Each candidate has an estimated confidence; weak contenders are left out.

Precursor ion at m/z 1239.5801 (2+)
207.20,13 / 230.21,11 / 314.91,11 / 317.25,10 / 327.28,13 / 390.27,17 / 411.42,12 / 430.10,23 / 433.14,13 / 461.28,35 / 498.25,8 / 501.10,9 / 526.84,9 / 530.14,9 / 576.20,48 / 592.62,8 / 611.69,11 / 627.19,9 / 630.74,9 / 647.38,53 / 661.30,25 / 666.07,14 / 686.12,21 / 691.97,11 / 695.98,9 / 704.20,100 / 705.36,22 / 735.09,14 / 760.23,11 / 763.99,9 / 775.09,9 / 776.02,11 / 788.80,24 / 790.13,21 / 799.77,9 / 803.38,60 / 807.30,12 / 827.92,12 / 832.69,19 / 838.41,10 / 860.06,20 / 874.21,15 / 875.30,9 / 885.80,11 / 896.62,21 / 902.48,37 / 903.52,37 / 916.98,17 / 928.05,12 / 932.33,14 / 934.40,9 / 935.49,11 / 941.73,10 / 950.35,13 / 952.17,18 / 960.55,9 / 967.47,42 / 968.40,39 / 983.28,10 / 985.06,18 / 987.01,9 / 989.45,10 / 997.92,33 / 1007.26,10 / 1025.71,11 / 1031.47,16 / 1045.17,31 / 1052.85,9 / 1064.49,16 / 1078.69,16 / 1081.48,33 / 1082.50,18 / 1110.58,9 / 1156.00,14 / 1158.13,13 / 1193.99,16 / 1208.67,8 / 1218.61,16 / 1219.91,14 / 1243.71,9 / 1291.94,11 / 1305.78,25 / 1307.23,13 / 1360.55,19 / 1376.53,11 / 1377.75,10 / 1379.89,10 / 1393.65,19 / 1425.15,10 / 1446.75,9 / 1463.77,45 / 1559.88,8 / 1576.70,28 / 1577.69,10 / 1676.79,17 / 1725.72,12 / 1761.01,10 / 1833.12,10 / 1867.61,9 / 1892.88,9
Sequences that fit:
- (pyro)-QYDADAGVVISASHNPFEYNGIK (firm)
Modifications: cyclisation to pyroglutamate on the N-terminus; Chemical formula: C111H160N28O37; Precursor error: -1.7 ppm; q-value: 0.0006; From protein: Phosphoglucosamine mutase (glmM, B8I0I6); Residues: 89-111; Taxon: Ruminiclostridium cellulolyticum; Residues the ladder does not order: Q1-D3, P16-N20, G21-K23
What each peak is: y3 = 317.25, b3 = 390.27, a4 = 433.14, b4 = 461.28, b5 = 576.20, b6 = 647.38, b7 = 704.20, b7 isotope = 705.36, b8 = 803.38, b9 = 902.48, y18^2 = 952.17, y8 = 967.47, y20^2 = 1045.17, y9-17 = 1064.49, y9 = 1081.48, y9 isotope = 1082.50, y10 = 1218.61, y11 = 1305.78, y12 = 1376.53, y13-17 = 1446.75, y13 = 1463.77, y14 = 1576.70, y14 isotope = 1577.69

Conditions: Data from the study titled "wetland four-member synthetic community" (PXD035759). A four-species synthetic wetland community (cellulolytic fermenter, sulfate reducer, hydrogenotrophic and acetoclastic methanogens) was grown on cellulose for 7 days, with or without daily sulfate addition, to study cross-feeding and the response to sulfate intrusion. Sample details: organism: Ruminiclostridium cellulolyticum + Desulfovibrio vulgaris + Methanospirillum hungatei + Methanosaeta concilii; strain: H10 + Hildenborough + JF-1 + GP6; material: cells (quad-culture cell pellet); medium: modified VM medium with 10 g/L cellulose. Digestion: trypsin. Run on LTQ Orbitrap Elite, fragmented with HCD. Low-resolution MS/MS; allow 0.5 m/z on fragment masses.